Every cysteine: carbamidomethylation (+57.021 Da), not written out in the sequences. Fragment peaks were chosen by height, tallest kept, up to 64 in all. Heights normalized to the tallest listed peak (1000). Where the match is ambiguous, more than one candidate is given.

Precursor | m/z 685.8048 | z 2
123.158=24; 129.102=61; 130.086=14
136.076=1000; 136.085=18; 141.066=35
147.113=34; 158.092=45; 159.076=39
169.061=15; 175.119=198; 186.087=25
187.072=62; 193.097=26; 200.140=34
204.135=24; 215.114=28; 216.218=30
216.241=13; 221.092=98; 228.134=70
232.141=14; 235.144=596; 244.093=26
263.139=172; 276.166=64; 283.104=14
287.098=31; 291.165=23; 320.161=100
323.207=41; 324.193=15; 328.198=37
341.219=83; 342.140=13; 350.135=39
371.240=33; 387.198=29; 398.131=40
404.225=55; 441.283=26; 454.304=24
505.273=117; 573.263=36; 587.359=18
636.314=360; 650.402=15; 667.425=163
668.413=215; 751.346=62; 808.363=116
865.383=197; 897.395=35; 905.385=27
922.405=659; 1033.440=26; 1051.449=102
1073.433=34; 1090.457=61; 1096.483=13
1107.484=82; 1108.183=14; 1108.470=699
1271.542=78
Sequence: VYGQ[+0.9840]GGGDMTQTR - 99%
Modifications: deamidation on Q4
Monoisotopic mass: 1369.5932 Da
Share of listed intensity explained: 78%
Bonds covered: 12 of 12
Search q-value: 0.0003
Measured neutral mass: 1369.595 Da
Order taken from the database: none
Peaks accounted for:
175.119 → y1
276.166 → y2
404.225 → y3
505.273 → y4
636.314 → y5
751.346 → y6
808.363 → y7
865.383 → y8
922.405 → y9
1051.449 → y10
1108.470 → y11
1271.542 → y12
263.139 → b2
320.161 → b3
158.092 → y1-NH3
387.198 → y3-NH3
905.385 → y9-NH3
1033.440 → y10-H2O
1090.457 → y11-H2O
235.144 → a2
159.076 → internal GQ[+0.9840]-CO
187.072 → internal GQ[+0.9840]
193.097 → internal YG-CO
221.092 → internal YG
244.093 → internal GQ[+0.9840]G
287.098 → internal GGGD
350.135 → internal YGQ[+0.9840]
136.076 → immonium Y

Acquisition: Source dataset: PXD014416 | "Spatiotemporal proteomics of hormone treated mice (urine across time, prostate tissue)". The sample material stems from Mus musculus. Recorded for this sample: material: prostate; treatment: untreated; time: 8 weeks. Digestion enzyme: trypsin. Instrument: Q Exactive, HCD.